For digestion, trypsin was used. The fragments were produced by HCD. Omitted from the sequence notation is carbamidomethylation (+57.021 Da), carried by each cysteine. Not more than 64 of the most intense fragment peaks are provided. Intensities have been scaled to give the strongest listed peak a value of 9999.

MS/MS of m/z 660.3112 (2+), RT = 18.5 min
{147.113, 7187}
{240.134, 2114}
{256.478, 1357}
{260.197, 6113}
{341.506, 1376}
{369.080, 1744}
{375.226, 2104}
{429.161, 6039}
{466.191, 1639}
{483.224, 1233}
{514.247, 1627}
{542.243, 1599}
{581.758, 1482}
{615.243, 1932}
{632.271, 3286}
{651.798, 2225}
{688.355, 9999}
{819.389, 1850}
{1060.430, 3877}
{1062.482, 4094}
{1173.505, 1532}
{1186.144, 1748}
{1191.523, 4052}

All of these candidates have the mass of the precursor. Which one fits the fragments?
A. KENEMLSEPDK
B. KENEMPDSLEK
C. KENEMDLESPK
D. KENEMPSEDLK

Candidate D.

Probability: 99%
Interpreted peaks: 147.113 -> y1, 240.134 -> b2-H2O, 260.197 -> y2, 375.226 -> y3, 429.161 -> internal-PSED, 483.224 -> b4-H2O, 542.243 -> internal-PSEDL, 615.243 -> b5-NH3, 632.271 -> b5, 651.798 -> precursor-NH3(2+), 688.355 -> y6, 819.389 -> y7, 1060.430 -> b9, 1062.482 -> y9, 1173.505 -> b10, 1191.523 -> y10